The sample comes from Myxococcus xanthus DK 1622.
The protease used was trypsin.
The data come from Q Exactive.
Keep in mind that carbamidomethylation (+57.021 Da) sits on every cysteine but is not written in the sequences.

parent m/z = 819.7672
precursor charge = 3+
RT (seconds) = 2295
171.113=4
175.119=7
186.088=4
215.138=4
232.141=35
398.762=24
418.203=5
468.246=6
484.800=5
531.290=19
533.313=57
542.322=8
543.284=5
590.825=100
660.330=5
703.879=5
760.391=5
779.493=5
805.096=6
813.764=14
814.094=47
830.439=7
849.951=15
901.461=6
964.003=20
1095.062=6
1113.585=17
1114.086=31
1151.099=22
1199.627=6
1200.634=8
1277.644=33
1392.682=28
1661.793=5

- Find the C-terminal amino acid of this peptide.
  R = arginine.

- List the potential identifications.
    RLVATVRPGDDAGTFAAVELGEGR, 99%

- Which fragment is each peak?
  * 171.113 = VA internal
* 175.119 = y1
* 232.141 = y2
* 398.762 = b7^2+
* 418.203 = y4
* 531.290 = y5
* 533.313 = b10^2+
* 590.825 = b11^2+
* 660.330 = y6
* 779.493 = b7-17
* 813.764 = parent-18^3+
* 814.094 = parent-17^3+
* 830.439 = y8
* 849.951 = b17^2+
* 901.461 = y9
* 964.003 = b19^2+
* 1113.585 = b22^2+
* 1114.086 = b22^2+ isotope
* 1151.099 = y23^2+
* 1277.644 = y13
* 1392.682 = y14
* 1661.793 = y17

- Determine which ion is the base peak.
  Identity of m/z 590.825: b11^2+ - the first 11 residues (RLVATVRPGDD), charge 2+.

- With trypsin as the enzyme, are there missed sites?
  1, C-terminal to R1.